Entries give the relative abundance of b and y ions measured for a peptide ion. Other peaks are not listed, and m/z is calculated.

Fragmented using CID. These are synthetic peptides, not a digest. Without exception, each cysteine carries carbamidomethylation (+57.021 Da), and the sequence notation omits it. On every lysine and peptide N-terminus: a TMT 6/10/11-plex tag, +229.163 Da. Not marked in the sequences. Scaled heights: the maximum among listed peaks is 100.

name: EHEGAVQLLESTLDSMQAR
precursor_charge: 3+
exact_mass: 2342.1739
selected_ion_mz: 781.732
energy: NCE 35
m_z: [246.156, 341.672, 354.161, 359.213, 374.215, 377.190, 426.724, 461.227, 490.754, 496.272, 504.743, 505.255, 547.296, 569.264, 592.287, 603.838, 625.314, 668.359, 682.336, 707.314, 711.875, 746.377, 753.373, 762.399, 795.911, 818.941, 820.398, 831.430, 852.441, 876.454, 919.970, 921.446, 980.500, 985.491, 992.991, 1008.478, 1049.520, 1085.038, 1093.584, 1137.521, 1206.668, 1250.604, 1335.711, 1363.689]
abundance: [3, 2, 1, 1, 11, 7, 7, 1, 29, 2, 2, 13, 74, 2, 23, 46, 3, 100, 7, 77, 35, 12, 84, 26, 2, 17, 38, 2, 10, 49, 29, 24, 3, 18, 2, 25, 36, 23, 4, 20, 2, 8, 1, 2]
ion: ["y2", "b4++", "y6++", "b1", "y3", "b5++", "b6++", "y8++", "b7++", "b2", "y9++", "y4", "b8++", "y10++", "y5", "b9++", "b3", "b10++", "b4", "y6", "b11++", "y13++", "b5", "b12++", "y14++", "b13++", "y7", "y15++", "b6", "b14++", "b15++", "y8", "b7", "b16++", "y18++", "y9", "b17++", "b18++", "b8", "y10", "b9", "y11", "b10", "y12"]

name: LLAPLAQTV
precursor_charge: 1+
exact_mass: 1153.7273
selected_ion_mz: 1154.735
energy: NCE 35
m_z: [343.254, 456.338, 527.375, 624.428, 628.366, 699.404, 737.512, 808.549, 812.488, 936.608, 1037.656]
abundance: [8, 38, 100, 7, 40, 13, 46, 72, 5, 88, 58]
ion: ["b1", "b2", "b3", "b4", "y6", "y7", "b5", "b6", "y8", "b7", "b8"]

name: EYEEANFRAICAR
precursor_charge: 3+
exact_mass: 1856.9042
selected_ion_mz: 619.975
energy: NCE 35
m_z: [246.156, 260.139, 359.213, 406.187, 447.242, 504.264, 519.271, 522.276, 539.782, 590.308, 604.304, 634.809, 651.319, 668.825, 670.328, 726.870, 750.357, 780.361, 806.885, 842.404, 851.398, 965.441, 1112.510]
abundance: [2, 1, 9, 8, 6, 4, 11, 12, 94, 37, 39, 11, 28, 3, 10, 20, 28, 45, 20, 32, 100, 10, 1]
ion: ["y2", "y4++", "b1", "y3", "y7++", "y8++", "y4", "b2", "y9++", "y5", "y10++", "b8++", "b3", "y11++", "b9++", "b10++", "y12++", "b4", "b11++", "b12++", "b5", "b6", "b7"]

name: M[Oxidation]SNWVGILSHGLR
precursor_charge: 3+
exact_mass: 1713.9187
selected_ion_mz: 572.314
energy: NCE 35
m_z: [175.119, 241.645, 285.161, 288.203, 341.703, 345.224, 377.206, 398.245, 426.756, 464.238, 476.290, 482.283, 578.281, 669.867, 682.399, 685.858, 714.369, 764.360, 770.911, 795.484, 852.505, 863.428, 920.450, 951.573, 1033.534, 1146.618]
abundance: [4, 6, 6, 2, 10, 19, 6, 8, 27, 2, 13, 27, 15, 2, 62, 6, 6, 50, 8, 10, 100, 17, 35, 8, 8, 4]
ion: ["y1", "y4++", "y5++", "y2", "y6++", "y3", "b1", "y7++", "y8++", "b2", "y9++", "y4", "b3", "y12++", "y6", "b10++", "b11++", "b4", "b12++", "y7", "y8", "b5", "b6", "y9", "b7", "b8"]

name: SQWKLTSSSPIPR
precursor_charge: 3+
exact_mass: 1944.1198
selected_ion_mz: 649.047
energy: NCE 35
m_z: [272.172, 317.202, 445.261, 482.309, 494.803, 551.345, 569.341, 601.869, 631.340, 656.373, 657.901, 688.901, 732.417, 743.405, 750.940, 780.943, 814.970, 837.485, 844.452, 886.011, 957.536]
abundance: [12, 10, 14, 17, 45, 55, 12, 26, 21, 12, 12, 24, 74, 31, 33, 14, 29, 100, 33, 33, 21]
ion: ["y2", "b1", "b2", "y4", "b4++", "b5++", "y5", "b6++", "b3", "y6", "y10++", "b8++", "b9++", "y7", "y11++", "b10++", "y12++", "b11++", "y8", "b12++", "y9"]

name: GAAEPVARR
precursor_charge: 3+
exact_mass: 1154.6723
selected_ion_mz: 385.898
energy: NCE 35
m_z: [175.119, 201.632, 287.192, 299.693, 331.220, 358.229, 364.214, 399.733, 402.257, 429.266, 435.251, 491.288, 501.326, 558.308, 598.378]
abundance: [16, 2, 1, 100, 2, 9, 10, 1, 11, 15, 4, 21, 15, 56, 3]
ion: ["y1", "y3++", "b1", "y5++", "y2", "b2", "y6++", "y7++", "y3", "b3", "y8++", "b8++", "y4", "b4", "y5"]

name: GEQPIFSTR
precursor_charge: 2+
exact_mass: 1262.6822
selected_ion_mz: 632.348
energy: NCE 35
m_z: [276.167, 287.192, 363.199, 416.234, 510.267, 544.293, 641.346, 720.404, 754.430, 848.462, 901.498, 977.505, 988.530, 1089.578]
abundance: [3, 11, 21, 70, 14, 100, 8, 65, 85, 63, 59, 9, 25, 22]
ion: ["y2", "b1", "y3", "b2", "y4", "b3", "b4", "y6", "b5", "y7", "b6", "y8", "b7", "b8"]

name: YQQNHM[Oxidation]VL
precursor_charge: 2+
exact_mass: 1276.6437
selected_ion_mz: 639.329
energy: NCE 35
m_z: [378.206, 450.730, 515.265, 521.292, 524.248, 573.782, 649.351, 763.394, 900.453]
abundance: [3, 31, 11, 2, 98, 100, 2, 7, 10]
ion: ["y3", "b5++", "y4", "b2", "b6++", "b7++", "b3", "b4", "b5"]

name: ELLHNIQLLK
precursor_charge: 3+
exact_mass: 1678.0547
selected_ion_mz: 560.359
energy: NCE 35
m_z: [365.755, 376.276, 418.745, 472.297, 475.287, 489.360, 539.316, 547.848, 585.381, 595.858, 602.444, 604.390, 652.400, 722.440, 730.502, 836.483, 843.586, 949.567, 957.629]
abundance: [2, 55, 4, 4, 95, 82, 100, 4, 20, 67, 71, 2, 18, 22, 82, 5, 18, 5, 4]
ion: ["y4++", "y1", "b5++", "b2", "b6++", "y2", "b7++", "y7++", "b3", "b8++", "y3", "y8++", "b9++", "b4", "y4", "b5", "y5", "b6", "y6"]

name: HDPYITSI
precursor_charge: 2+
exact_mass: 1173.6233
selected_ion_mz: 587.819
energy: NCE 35
m_z: [219.134, 320.182, 367.229, 371.690, 428.232, 433.266, 478.756, 482.256, 522.272, 693.382, 742.372, 808.409, 855.456, 956.504, 1043.536]
abundance: [5, 12, 2, 10, 31, 2, 40, 14, 100, 7, 13, 1, 58, 10, 2]
ion: ["y2", "y3", "b1", "b4++", "b5++", "y4", "b6++", "b2", "b7++", "y6", "b4", "y7", "b5", "b6", "b7"]

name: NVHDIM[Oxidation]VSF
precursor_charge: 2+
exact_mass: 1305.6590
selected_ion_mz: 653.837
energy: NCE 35
m_z: [253.118, 344.213, 348.187, 404.729, 443.282, 478.247, 482.234, 499.222, 527.781, 571.297, 580.340, 612.306, 695.367, 808.451, 864.392, 955.487, 1054.555]
abundance: [1, 1, 9, 13, 3, 100, 2, 4, 67, 39, 11, 3, 11, 20, 1, 5, 1]
ion: ["y2", "b1", "b4++", "b5++", "b2", "b6++", "y8++", "y4", "b7++", "b8++", "b3", "y5", "b4", "b5", "y7", "b6", "b7"]

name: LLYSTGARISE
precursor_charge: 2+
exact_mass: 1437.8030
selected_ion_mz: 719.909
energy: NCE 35
m_z: [235.092, 316.672, 343.254, 348.177, 456.338, 504.278, 546.324, 575.315, 602.866, 619.402, 632.336, 646.382, 706.434, 733.384, 807.481, 820.416, 864.503, 935.540, 983.479, 1091.641, 1096.563]
abundance: [4, 3, 68, 1, 65, 4, 97, 6, 14, 47, 40, 61, 22, 15, 17, 60, 18, 21, 100, 1, 99]
ion: ["y2", "y6++", "b1", "y3", "b2", "y4", "b8++", "y5", "b9++", "b3", "y6", "b10++", "b4", "y7", "b5", "y8", "b6", "b7", "y9", "b8", "y10"]

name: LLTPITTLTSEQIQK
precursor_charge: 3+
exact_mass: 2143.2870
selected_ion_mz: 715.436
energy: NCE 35
m_z: [373.242, 376.276, 456.338, 481.279, 504.334, 531.803, 557.386, 588.345, 617.418, 689.393, 745.477, 767.523, 844.985, 868.570, 874.520, 901.527, 961.552, 969.618, 1062.599, 1082.702, 1183.750, 1270.782, 1399.825]
abundance: [2, 43, 3, 2, 100, 3, 10, 3, 41, 7, 17, 9, 2, 9, 9, 2, 9, 7, 5, 10, 9, 3, 3]
ion: ["y4++", "y1", "b2", "y6++", "y2", "y7++", "b3", "y8++", "y3", "y10++", "y4", "b5", "y13++", "b6", "y5", "y14++", "y6", "b7", "y7", "b8", "b9", "b10", "b11"]

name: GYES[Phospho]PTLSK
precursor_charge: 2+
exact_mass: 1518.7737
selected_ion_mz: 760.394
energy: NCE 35
m_z: [287.192, 376.276, 450.255, 463.308, 576.392, 579.298, 617.302, 677.440, 746.296, 774.492, 843.349, 941.491, 1057.480]
abundance: [1, 9, 6, 19, 9, 18, 1, 3, 5, 100, 5, 6, 3]
ion: ["b1", "y1", "b2", "y2", "y3", "b3", "y8++", "y4", "b4", "y5", "b5", "y6", "b7"]